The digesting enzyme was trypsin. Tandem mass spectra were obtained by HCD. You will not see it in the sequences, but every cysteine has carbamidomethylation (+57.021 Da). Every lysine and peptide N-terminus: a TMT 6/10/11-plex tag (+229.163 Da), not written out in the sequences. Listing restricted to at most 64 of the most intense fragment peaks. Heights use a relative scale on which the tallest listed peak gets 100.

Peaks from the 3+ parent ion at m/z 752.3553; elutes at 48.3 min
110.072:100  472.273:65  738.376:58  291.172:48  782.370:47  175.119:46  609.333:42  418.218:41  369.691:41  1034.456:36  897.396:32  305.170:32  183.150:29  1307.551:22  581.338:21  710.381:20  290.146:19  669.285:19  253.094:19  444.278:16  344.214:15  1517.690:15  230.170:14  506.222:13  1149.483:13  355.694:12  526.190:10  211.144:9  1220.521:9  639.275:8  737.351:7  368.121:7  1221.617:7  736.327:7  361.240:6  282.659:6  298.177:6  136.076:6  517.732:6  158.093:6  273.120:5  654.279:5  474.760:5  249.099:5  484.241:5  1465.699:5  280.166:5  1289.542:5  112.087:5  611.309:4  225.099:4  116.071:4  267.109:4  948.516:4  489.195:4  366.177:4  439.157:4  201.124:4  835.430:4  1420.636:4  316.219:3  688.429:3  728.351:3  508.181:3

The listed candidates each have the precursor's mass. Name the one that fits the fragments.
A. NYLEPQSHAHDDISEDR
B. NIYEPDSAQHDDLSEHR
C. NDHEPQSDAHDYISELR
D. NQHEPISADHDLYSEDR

Answer D: NQHEPISADHDLYSEDR. Matched b and y ions per candidate: 4 for A, 2 for B, 2 for C and 27 for D.

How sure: very strong, 99%
Assigned peaks: y1 175.119, y2 290.146, y4 506.222, y5 669.285, y6 782.370, y7 897.396, y8 1034.456, y8 2+ 517.732, y9 1149.483, y10 1220.521, y11 1307.551, y11 2+ 654.279, y12 1420.636, y13 1517.690, b1 344.214, b2 472.273, b3 609.333, b3 2+ 305.170, b4 738.376, b4 2+ 369.691, b5 835.430, b5 2+ 418.218, b6 948.516, b6 2+ 474.760, b9 1221.617, b9 2+ 611.309, b11 2+ 737.351, y1-NH3 158.093, y2-NH3 273.120, y4-NH3 489.195, y11-H2O 1289.542, b11-H2O 2+ 728.351, a1 316.219, a2 444.278, a3 581.338, a4 710.381, int(PI-CO) 183.150, int(IS) 201.124, int(PI) 211.144, int(DH-CO) 225.099, int(HE-H2O) 249.099, int(DH) 253.094, int(HE) 267.109, int(PIS-H2O) 280.166, int(PIS) 298.177, int(HDL) 366.177, int(DHD) 368.121, int(ADHD) 439.157, int(PISAD) 484.241, Imm-H 110.072, Imm-R-NH3 112.087, Imm-Y 136.076, whole tag 230.170